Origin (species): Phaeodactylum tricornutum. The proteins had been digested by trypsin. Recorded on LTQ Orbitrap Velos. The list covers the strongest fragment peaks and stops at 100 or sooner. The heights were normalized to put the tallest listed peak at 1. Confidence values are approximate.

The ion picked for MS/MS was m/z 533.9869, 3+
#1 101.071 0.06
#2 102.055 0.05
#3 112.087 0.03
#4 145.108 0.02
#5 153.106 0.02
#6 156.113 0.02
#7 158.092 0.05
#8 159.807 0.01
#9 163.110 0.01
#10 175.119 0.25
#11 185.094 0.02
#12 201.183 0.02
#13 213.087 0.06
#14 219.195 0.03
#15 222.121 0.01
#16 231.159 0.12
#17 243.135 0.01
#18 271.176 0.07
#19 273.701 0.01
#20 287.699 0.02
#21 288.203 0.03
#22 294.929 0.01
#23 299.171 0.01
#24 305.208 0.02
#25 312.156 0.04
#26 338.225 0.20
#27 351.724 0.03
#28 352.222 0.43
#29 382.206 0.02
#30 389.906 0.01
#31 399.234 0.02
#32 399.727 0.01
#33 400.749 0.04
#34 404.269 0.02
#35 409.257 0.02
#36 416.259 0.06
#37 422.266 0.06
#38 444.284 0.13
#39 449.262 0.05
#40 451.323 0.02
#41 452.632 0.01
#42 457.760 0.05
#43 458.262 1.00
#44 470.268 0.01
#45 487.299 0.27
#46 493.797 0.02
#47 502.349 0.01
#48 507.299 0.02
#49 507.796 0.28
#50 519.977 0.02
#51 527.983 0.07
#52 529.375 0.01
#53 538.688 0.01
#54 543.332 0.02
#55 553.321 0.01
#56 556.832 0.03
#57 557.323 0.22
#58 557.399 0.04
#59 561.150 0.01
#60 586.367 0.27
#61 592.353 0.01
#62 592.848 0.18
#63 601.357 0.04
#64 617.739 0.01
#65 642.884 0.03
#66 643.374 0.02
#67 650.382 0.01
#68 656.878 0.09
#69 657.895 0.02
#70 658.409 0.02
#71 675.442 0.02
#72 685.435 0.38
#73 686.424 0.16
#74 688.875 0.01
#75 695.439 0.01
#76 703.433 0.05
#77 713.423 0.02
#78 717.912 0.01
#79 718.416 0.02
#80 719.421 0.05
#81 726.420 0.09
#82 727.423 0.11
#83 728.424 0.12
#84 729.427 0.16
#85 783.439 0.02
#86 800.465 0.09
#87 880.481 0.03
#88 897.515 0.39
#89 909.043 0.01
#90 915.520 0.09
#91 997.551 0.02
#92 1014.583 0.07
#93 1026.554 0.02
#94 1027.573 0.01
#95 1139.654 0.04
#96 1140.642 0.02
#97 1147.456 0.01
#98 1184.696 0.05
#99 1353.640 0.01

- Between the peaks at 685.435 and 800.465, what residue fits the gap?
  The residue matching the gap of 115.030 is aspartate (D), residue mass 115.027.

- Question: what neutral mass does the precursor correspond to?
  1598.939 Da, i.e. (m/z − 1.00728) × 3.

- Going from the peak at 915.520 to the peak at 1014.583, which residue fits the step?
  The gap is 99.063, which matches valine (V), residue mass 99.068.

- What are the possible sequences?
  (+304.21)-RLEPDVVAQLR
Chance of being right: 0.99

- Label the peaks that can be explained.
  m/z 175.12: y1+
m/z 288.20: y2+
m/z 416.26: y3+
m/z 487.30: y4+
m/z 586.37: y5+
m/z 685.44: y6+
m/z 800.47: y7+
m/z 897.52: y8+
m/z 449.26: y8++
m/z 1026.55: y9+
m/z 1139.65: y10+
m/z 231.16: b1++
m/z 287.70: b2++
m/z 703.43: b3+
m/z 352.22: b3++
m/z 400.75: b4++
m/z 915.52: b5+
m/z 458.26: b5++
m/z 1014.58: b6+
m/z 507.80: b6++
m/z 557.32: b7++
m/z 1184.70: b8+
m/z 592.85: b8++
m/z 656.88: b9++
m/z 713.42: b10++
m/z 158.09: y1-NH3+
m/z 271.18: y2-NH3+
m/z 399.23: y3-NH3+
m/z 470.27: y4-NH3+
m/z 783.44: y7-NH3+
m/z 880.48: y8-NH3+
m/z 686.42: b3-NH3+
m/z 997.55: b6-NH3+
m/z 675.44: a3+
m/z 527.98: p-H2O+++
m/z 213.09: int. PD
m/z 243.14: int. LE
m/z 299.17: int. VAQ
m/z 312.16: int. PDV
m/z 101.07: immonium Q
m/z 102.06: immonium E
m/z 112.09: immonium R-NH3

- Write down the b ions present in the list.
  b1, b2, b3, b4, b5, b6, b7, b8, b9 and b10.

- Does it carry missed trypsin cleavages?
  The peptide has 1, after R1.

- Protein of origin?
  Chaperone DnaJ C-terminal domain-containing protein (PTTT1_LOCUS18013, A0A8J9X2M7), residues 68 to 78.

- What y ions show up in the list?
  y1, y2, y3, y4, y5, y6, y7, y8, y9 and y10.